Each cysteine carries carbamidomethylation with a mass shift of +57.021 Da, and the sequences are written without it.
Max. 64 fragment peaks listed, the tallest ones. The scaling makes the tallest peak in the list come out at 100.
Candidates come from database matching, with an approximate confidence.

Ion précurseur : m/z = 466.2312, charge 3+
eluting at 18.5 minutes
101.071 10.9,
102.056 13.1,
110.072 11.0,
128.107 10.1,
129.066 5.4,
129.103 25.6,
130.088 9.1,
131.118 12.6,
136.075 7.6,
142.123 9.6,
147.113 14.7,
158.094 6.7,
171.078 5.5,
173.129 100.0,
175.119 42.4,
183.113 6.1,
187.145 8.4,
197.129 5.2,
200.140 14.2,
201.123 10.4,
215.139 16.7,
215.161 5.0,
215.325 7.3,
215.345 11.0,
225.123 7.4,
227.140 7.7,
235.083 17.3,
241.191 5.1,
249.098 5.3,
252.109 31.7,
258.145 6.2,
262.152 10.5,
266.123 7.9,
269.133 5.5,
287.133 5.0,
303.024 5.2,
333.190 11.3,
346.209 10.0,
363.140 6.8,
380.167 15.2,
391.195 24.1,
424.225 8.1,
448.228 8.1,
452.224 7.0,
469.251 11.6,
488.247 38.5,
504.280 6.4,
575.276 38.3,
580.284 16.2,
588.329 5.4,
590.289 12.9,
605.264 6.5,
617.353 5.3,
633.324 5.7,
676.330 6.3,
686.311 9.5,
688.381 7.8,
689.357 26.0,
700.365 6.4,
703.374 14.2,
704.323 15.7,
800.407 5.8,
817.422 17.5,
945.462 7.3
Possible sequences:
1) SINHQIESPSER	almost certain
Molecular formula: C57H93N19O22
Calculated monoisotopic mass: 1395.6743 Da
Mass error: -1.8 ppm
Matched intensity: 50%
Backbone bonds with an ion: 8 of 11
Protein: LIM and calponin homology domains-containing protein 1 (LIMCH1, Q9UPQ0)
Organism: Homo sapiens
Order not shown by the fragments: S1-I2, N3-H4, S10-E11
Annotation:
173.129	a2
175.119	y1
488.247	y4
575.276	y5
252.109	int(NH)
391.195	y3
580.284	b5
704.323	y6
380.167	int(NHQ)
102.056	imm. E
110.072	imm. H
101.071	imm. Q
201.123	b2
686.311	y6-H2O
266.123	int(HQ)
945.462	y8
452.224	b4
158.094	y1-NH3
183.113	b2-H2O
287.133	y2-NH3

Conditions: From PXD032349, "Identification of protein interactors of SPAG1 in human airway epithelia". Species: Homo sapiens. The peptides come from proteins digested with trypsin. Spectra were recorded on Q Exactive HF using HCD fragmentation.